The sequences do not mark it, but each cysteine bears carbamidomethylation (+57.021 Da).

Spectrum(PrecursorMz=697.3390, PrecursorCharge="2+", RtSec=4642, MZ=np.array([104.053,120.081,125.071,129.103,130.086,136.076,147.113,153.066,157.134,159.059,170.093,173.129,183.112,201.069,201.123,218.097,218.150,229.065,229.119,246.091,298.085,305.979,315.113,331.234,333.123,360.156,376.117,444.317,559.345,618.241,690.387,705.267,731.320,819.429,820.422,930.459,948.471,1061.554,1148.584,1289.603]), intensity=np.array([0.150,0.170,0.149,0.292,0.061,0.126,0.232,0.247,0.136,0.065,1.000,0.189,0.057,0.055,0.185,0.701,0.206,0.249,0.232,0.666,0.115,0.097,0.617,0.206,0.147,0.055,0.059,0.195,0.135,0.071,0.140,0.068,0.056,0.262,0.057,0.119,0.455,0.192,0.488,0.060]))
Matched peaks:
147.113 y1
218.150 y2
331.234 y3
444.317 y4
559.345 y5
690.387 y6
819.429 y7
948.471 y8
1061.554 y9
1148.584 y10
246.091 b2
333.123 b3
129.103 y1-H2O
130.086 y1-NH3
201.123 y2-NH3
930.459 y8-H2O
229.065 b2-NH3
315.113 b3-H2O
218.097 a2
229.119 internal-DL
376.117 internal-EMD
104.053 immonium M
Likeliest peptide: NMSIEEMDLLAK
Est. probability: 0.99
Theoretical neutral mass: 1392.6629 Da; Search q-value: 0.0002; Stretches of unproven order: N1-M2

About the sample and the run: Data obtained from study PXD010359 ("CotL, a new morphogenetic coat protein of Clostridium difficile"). The specimen is from Clostridioides difficile 630. Conditions of this sample: strain: 630; material: spores; extract: total spore proteins, urea 8 M. Proteolysis: trypsin. Acquired on Q Exactive HF with HCD.